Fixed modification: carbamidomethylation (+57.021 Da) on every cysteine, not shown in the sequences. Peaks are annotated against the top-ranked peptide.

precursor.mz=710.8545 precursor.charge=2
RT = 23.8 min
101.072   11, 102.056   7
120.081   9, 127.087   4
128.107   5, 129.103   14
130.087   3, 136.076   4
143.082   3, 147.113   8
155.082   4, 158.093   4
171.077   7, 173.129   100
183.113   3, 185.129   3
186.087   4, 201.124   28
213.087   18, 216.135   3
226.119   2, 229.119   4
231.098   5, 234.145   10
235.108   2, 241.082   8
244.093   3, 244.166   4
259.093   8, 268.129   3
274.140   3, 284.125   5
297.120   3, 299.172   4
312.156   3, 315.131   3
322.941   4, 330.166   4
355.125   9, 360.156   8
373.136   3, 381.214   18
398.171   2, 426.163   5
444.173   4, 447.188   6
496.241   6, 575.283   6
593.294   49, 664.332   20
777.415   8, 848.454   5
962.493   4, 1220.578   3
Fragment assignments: [(147.113, "y1"), (234.145, "y2"), (381.214, "y3"), (496.241, "y4"), (593.294, "y5"), (664.332, "y6"), (777.415, "y7"), (848.454, "y8"), (962.493, "y9"), (1220.578, "y11"), (201.124, "b2"), (330.166, "b3"), (129.103, "y1-H2O"), (130.087, "y1-NH3"), (216.135, "y2-H2O"), (575.283, "y5-H2O"), (183.113, "b2-H2O"), (312.156, "b3-H2O"), (173.129, "a2"), (158.093, "int NA-CO"), (185.129, "int AL"), (186.087, "int NA"), (213.087, "int PD"), (229.119, "int VE"), (231.098, "int EE-CO"), (235.108, "int FS"), (241.082, "int EE-H2O"), (244.093, "int EN"), (259.093, "int EE"), (284.125, "int APD"), (297.120, "int ENA-H2O"), (299.172, "int NAL"), (315.131, "int ENA"), (355.125, "int EEN-H2O"), (360.156, "int PDF"), (373.136, "int EEN"), (444.173, "int EENA"), (447.188, "int PDFS"), (102.056, "immonium E"), (120.081, "immonium F")]
Possible identities:
#1 TVEENALAPDFSK	99%
Elemental formula: C62H97N15O23; Calculated mass: 1419.6882 Da; Mass error: +4.4 ppm; Explained intensity: 87%; Cleavages seen: 11 of 12; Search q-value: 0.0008; Protein match: Multimerin-1 (MMRN1, F7A1S2)

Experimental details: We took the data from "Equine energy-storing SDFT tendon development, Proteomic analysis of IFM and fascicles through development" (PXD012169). Derived from Equus caballus. The digestion used trypsin. MS/MS acquired on Q Exactive.